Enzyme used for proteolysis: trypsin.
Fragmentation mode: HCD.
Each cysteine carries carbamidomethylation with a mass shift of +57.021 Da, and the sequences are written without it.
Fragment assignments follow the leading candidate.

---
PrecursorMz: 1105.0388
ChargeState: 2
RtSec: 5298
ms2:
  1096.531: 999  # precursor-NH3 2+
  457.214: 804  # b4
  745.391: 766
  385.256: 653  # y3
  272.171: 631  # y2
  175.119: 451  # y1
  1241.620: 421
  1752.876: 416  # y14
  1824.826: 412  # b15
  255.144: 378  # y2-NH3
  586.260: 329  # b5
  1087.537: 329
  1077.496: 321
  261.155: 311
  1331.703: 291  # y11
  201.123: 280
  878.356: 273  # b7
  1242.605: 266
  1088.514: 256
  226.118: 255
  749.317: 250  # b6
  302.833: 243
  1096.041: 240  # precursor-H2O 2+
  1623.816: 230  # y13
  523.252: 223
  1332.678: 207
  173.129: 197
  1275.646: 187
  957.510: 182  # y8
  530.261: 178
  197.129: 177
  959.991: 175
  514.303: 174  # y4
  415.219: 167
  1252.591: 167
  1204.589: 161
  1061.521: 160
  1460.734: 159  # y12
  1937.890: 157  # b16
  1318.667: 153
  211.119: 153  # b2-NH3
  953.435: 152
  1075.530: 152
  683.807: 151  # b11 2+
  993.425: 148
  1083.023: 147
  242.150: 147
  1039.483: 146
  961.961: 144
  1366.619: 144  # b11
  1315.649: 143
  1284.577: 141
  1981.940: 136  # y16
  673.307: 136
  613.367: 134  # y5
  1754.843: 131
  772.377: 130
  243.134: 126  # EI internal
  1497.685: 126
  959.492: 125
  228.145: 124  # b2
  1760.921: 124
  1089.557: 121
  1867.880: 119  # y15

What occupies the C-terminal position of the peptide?
R, arginine.

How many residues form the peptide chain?
Length: 18 residues.

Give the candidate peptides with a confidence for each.
ARNDEYENLFNMVVEIPR
Estimated confidence: very strong

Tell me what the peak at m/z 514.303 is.
The m/z 514.303 peak is y4, meaning the last 4 residues (EIPR), charge 1+.